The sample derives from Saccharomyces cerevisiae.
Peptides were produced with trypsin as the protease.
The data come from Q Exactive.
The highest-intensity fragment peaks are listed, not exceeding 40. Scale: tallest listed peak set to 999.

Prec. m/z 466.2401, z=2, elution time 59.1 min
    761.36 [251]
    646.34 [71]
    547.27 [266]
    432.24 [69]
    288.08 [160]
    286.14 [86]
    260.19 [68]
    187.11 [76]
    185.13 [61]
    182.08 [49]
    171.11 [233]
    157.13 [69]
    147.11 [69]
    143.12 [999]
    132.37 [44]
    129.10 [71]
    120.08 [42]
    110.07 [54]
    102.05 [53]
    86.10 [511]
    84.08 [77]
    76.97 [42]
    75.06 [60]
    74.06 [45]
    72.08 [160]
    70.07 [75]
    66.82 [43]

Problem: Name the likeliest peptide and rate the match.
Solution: GIDVN[+0.9840]GDIK
Match confidence: 99%
Lower-ranked matches: none found

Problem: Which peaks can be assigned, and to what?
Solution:
72.08: imm V
84.08: imm K-NH3
86.10: imm L/I
129.10: y1-H2O
143.12: a2
147.11: y1
171.11: b2
260.19: y2
286.14: b3
288.08: int N[+0.9840]GD
432.24: y4
547.27: y5
646.34: y6
761.36: y7

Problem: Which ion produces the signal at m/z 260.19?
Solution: The ion y2 accounts for m/z 260.19: the last 2 residues (IK), charge 1+.

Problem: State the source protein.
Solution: Dihydrolipoyl dehydrogenase, mitochondrial (LPD1, P09624), residues 94 to 102.

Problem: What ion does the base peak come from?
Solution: m/z 143.12 represents a2, namely the first 2 residues (GI), charge 1+, minus CO.